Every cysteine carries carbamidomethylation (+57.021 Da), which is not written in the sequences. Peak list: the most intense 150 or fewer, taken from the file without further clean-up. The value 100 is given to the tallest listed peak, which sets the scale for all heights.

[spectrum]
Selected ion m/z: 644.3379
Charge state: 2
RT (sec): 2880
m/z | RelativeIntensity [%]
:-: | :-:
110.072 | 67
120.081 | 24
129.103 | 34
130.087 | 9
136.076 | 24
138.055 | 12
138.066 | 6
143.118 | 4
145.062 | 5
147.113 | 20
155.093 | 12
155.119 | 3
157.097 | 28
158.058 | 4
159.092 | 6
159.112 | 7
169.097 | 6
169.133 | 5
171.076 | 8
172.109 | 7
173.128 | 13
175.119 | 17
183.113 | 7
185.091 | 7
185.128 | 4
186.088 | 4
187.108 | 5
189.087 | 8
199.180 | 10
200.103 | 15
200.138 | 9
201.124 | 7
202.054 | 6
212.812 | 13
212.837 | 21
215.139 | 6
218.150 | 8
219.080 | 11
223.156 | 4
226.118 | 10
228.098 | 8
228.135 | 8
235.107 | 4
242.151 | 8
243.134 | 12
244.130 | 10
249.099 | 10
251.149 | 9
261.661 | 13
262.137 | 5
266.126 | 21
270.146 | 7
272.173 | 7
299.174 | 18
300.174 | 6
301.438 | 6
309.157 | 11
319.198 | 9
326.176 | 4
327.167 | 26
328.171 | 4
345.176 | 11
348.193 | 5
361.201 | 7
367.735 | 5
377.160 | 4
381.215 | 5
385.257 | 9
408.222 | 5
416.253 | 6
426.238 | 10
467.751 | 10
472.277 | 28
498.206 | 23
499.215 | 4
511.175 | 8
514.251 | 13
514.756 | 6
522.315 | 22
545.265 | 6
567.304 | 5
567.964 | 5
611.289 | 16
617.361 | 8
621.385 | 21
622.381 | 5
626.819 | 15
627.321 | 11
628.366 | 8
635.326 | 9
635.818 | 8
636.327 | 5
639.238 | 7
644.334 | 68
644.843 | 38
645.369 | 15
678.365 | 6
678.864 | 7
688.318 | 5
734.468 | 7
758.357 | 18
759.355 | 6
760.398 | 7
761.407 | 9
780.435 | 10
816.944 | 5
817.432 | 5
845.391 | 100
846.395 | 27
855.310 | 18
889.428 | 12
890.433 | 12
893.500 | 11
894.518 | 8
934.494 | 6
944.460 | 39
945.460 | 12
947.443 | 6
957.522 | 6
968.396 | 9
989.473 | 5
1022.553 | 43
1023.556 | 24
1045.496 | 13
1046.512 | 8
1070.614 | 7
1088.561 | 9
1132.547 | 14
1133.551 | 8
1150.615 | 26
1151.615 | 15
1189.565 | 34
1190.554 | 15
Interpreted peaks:
| m/z | ion |
|---|---|
| 175.12 | y1 +R |
| 617.36 | y5 |
| 780.44 | y6 +Y |
| 893.50 | y7 +L |
| 1022.55 | y8 +E |
| 1150.62 | y9 +Q |
| 266.13 | b2 +HQ |
| 758.36 | b6 |
| 567.30 | y9-NH3 2+ |
| 249.10 | b2-NH3 |
| 377.16 | b3-H2O |
| 635.33 | prec-H2O 2+ |
| 635.82 | prec-NH3 2+ |
| 110.07 | immonium H |
| 136.08 | immonium Y |
| 759.36 | b6 M+1 |
| 1023.56 | y8 M+1 |
| 1151.62 | y9 M+1 |
Best match: HQELYSLLER
Estimated probability: 0.99
Close rivals: nothing close
Formula: C57H90N16O18; Precursor error: -0.5 ppm; Backbone bonds with an ion: 7 of 9; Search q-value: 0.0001; Protein match: MAU2 chromatid cohesion factor homolog isoform X1 (mau2, A0AC58I2I8); Protein positions: 420-429

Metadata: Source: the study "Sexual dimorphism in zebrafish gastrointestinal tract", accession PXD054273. The sample was taken from Danio rerio. The sample: material: gastrointestinal tract. For digestion, trypsin was used. Precursors were fragmented using HCD; instrument: Q Exactive HF.